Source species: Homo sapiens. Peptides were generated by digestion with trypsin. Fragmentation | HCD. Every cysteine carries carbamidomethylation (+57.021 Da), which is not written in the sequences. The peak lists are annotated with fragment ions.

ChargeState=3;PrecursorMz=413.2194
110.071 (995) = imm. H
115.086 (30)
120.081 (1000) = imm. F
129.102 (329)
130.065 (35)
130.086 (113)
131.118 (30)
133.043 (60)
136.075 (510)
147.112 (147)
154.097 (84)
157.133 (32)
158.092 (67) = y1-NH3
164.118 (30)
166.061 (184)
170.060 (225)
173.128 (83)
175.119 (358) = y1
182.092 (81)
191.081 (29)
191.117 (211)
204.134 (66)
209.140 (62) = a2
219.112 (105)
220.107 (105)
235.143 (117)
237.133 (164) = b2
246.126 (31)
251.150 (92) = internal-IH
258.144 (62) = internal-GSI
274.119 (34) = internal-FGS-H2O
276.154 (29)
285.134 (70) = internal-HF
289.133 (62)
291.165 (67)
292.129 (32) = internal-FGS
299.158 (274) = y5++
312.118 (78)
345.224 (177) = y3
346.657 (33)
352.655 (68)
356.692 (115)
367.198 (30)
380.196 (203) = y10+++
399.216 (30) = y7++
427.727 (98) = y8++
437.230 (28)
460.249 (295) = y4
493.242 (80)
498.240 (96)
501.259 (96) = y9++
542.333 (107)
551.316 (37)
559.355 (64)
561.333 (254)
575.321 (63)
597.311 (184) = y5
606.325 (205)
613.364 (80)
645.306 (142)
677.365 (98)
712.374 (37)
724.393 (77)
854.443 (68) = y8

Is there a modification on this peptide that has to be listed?
No, none to report.

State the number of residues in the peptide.
It contains 11 residues.

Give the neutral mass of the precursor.
The neutral mass is 1236.636 Da, from (m/z − 1.00728) × 3.

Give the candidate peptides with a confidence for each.
VHFGSIHDAVR
Match confidence: 0.99